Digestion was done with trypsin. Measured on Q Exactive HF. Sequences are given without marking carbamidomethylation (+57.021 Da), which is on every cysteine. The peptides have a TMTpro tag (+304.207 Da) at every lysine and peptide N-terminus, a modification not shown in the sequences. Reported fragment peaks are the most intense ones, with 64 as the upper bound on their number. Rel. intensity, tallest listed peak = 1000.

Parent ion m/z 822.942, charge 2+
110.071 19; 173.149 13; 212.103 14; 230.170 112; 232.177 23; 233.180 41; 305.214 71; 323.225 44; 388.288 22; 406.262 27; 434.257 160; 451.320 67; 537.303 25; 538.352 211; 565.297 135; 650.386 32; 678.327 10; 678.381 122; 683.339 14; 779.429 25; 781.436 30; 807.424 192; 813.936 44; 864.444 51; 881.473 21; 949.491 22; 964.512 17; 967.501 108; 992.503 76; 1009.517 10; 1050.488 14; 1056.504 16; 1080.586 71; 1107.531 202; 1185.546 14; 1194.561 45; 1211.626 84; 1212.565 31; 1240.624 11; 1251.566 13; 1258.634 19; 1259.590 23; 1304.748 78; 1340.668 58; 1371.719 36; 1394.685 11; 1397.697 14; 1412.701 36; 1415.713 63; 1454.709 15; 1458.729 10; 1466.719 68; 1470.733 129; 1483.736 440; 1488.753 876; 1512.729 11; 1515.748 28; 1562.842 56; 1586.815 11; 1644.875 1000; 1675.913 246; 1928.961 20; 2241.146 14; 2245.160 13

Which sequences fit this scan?
EMLEGQDSK
Assignment confidence: high, 99%

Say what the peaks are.
451.320  y1
538.352  y2
781.436  y4
967.501  y6
1080.586  y7
1211.626  y8
434.257  b1
565.297  b2
678.381  b3
807.424  b4
864.444  b5
992.503  b6
1107.531  b7
1194.561  b8
949.491  y6-18
406.262  a1
537.303  a2
650.386  a3
779.429  a4
964.512  a6
813.936  parent-18^2
1644.875  parent
305.214  intact tag

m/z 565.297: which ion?
m/z 565.297 corresponds to b2, i.e. the first 2 residues (EM), charge 1+.